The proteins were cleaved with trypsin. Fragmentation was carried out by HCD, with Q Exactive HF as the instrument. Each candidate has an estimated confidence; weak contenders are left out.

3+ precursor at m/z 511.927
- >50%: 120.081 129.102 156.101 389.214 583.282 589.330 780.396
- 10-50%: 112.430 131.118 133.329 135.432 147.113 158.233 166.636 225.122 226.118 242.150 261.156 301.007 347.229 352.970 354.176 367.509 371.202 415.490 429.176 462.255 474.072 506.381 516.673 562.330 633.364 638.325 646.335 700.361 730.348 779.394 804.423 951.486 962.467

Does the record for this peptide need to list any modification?
Yes, it carries lactylation on K10.

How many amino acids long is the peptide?
Residue count: 14.

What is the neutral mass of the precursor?
1532.759 Da, obtained as 3 × (m/z − 1.00728).

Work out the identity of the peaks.
147.113 = y1+ | 261.156 = y2+ | 389.214 = y4+ | 589.330 = y5+ | 804.423 = y7+ | 951.486 = y8+ | 371.202 = b4+ | 583.282 = b6+ | 730.348 = b7+ | 129.102 = y1-H2O+ | 700.361 = y6-NH3+ | 120.081 = b3-H2O++ | 354.176 = b4-NH3+ | 226.118 = b5-NH3++

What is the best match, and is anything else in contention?
#1 KGANPDFSQK[Lactyl]GANK (highly likely, 90%)

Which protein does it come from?
LOW QUALITY PROTEIN: vitellogenin (LOC113214498, A0A6J1T7S5, Frankliniella occidentalis), residues 1992 to 2005 (shared; other genes: 8).

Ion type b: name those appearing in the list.
b4, b6 and b7.

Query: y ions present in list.
y1, y2, y4, y5, y7 and y8.